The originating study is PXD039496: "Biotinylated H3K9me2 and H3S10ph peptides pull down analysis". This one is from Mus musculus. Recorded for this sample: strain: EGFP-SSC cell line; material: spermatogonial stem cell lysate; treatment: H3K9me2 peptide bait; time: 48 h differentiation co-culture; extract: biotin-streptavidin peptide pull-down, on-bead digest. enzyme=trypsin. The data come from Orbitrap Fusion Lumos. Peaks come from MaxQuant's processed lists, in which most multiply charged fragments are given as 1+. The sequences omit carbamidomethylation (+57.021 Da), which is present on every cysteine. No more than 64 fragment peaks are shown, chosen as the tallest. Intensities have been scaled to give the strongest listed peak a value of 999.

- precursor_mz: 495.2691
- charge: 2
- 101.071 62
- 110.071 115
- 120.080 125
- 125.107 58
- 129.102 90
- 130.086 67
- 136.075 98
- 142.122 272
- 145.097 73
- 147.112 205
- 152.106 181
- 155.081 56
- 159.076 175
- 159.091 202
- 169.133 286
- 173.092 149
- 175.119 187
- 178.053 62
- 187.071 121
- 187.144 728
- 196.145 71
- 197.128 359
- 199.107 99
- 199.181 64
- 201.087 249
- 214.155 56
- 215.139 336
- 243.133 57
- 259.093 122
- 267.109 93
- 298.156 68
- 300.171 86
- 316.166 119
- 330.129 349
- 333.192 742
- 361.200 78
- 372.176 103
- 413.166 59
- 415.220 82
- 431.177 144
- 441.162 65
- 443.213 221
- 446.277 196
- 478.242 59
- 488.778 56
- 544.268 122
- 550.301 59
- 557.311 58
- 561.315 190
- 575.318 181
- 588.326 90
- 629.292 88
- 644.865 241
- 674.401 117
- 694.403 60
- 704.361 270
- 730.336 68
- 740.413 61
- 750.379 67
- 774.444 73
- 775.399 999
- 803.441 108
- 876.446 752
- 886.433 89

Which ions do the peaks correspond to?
{"147.112": "y1 +K", "333.192": "y2 +W", "446.277": "y3 +L", "575.318": "y4 +E", "704.361": "y5 +E", "775.399": "y6 +A", "876.446": "y7 +T", "215.139": "b2 +LT", "415.220": "b4 +AE", "129.102": "y1-H2O", "130.086": "y1-NH3", "316.166": "y2-NH3", "557.311": "y4-H2O", "197.128": "b2-H2O", "187.144": "a2", "145.097": "internal TA-CO", "155.081": "internal TA-H2O", "173.092": "internal TA", "201.087": "internal AE", "243.133": "internal EL", "259.093": "internal EE", "300.171": "internal LW", "330.129": "internal AEE", "372.176": "internal EEL", "431.177": "internal TAEE", "443.213": "internal AEEL", "159.091": "imm(W)"}

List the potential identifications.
{"LTAEELWK": "99%"}

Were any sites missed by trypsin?
Zero.

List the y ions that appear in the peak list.
y1, y2, y3, y4, y5, y6 and y7.